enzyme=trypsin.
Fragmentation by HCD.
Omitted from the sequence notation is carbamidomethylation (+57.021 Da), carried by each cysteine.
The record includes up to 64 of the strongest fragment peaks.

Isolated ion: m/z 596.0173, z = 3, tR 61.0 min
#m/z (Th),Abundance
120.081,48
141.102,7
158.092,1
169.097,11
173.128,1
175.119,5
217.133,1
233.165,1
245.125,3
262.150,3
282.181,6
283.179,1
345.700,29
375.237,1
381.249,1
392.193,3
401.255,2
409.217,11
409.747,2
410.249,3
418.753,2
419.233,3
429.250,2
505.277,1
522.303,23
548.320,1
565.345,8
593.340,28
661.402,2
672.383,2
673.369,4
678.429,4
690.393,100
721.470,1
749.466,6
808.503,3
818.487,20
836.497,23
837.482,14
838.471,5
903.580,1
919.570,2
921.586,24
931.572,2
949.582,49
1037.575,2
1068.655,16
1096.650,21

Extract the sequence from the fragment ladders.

The precursor m/z of 596.0173 at charge 3+ translates to a neutral mass of 1785.030 Da.

The y ladder begins at 19.018 (water plus a proton) and is read from the C-terminus:
y1 175.119: +156.101 = R
y2 262.150: +87.031 = S
y3 409.217: +147.067 = F
y4 522.303: +113.086 = L/I
y5 593.340: +71.037 = A
y6 690.393: +97.053 = P
y? 1037.575: +347.182 = residues not identified by this step
Step from the last y ion to MH+: 748.46 = residues not identified by this step

b series, N-terminal residue first, counted from a proton (1.007):
b? 565.345: +564.338 = residues not identified by this step
b? 678.429: +113.084 = L/I
b? 749.466: +71.037 = A
b? 836.497: +87.031 = S
b? 949.582: +113.085 = L/I
b? 1096.650: +147.068 = F

These steps get as far as {564.338}LASLFPALFSR, leaving the gaps open. I and L are not distinguished.

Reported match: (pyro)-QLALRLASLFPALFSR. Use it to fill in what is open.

(pyro)-QLALR weighs 564.338, for the gap of 564.338.
The peptide's calculated mass is 1785.030 Da.

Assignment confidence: confident
What each peak is: immonium F (120.081), int(PA-28) (141.102), y1-17 (158.092), int(PA) (169.097), y1 (175.119), y2-17 (245.125), y2 (262.150), int(PAL) (282.181), b5^2 (283.179), y6^2 (345.700), b7^2 (375.237), y3-17 (392.193), y3 (409.217), b8-18^2 (409.747), b8^2 (418.753), y7^2 (419.233), int(LFPA) (429.250), y4-17 (505.277), y4 (522.303), b5-17 (548.320), b5 (565.345), y5 (593.340), b6-17 (661.402), y6-18 (672.383), y6-17 (673.369), b6 (678.429), y6 (690.393), a7 (721.470), b7 (749.466), a8 (808.503), b8-18 (818.487), b8 (836.497), a9 (921.586), b9-18 (931.572), b9 (949.582), y9 (1037.575), a10 (1068.655), b10 (1096.650)